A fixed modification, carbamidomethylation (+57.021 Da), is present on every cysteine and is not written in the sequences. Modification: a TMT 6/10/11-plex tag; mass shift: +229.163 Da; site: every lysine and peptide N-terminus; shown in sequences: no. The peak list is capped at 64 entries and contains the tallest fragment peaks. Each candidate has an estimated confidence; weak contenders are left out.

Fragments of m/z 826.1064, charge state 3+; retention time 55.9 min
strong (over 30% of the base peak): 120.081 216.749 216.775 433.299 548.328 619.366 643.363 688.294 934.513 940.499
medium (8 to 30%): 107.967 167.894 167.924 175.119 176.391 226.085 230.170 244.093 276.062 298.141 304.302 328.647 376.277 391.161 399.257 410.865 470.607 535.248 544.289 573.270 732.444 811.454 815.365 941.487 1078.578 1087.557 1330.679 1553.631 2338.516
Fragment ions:
m/z 376.277: y1
m/z 433.299: y2
m/z 548.328: y3
m/z 619.366: y4
m/z 732.444: y5
m/z 934.513: y7
m/z 544.289: b3
m/z 643.363: b4
m/z 811.454: b6
m/z 940.499: b7
m/z 1087.557: b8
m/z 244.093: int QD
m/z 298.141: int PAE
m/z 391.161: int FQD
m/z 573.270: int PAEFQ
m/z 688.294: int PAEFQD
m/z 120.081: F immonium
m/z 230.170: whole tag
Top candidate: QADVPAEFQDLVDSIADGK
Confidence: 99%
Alternative assignments: nothing close
Chemical formula: C103[13C]8H176N24[15N]2O37 | Precursor mass error: +3.0 ppm | Matched intensity: 64% | Bond coverage: 11 of 18 | Observed mass: 2475.297 Da

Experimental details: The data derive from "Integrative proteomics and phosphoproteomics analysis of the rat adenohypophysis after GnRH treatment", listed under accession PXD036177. Species sampled: Rattus norvegicus. Experimental condition: material: adenohypophysis; multiplexed conditions: negative control and GnRH (gonadorelin) treated. enzyme=trypsin. Run on Q Exactive HF, fragmented with HCD.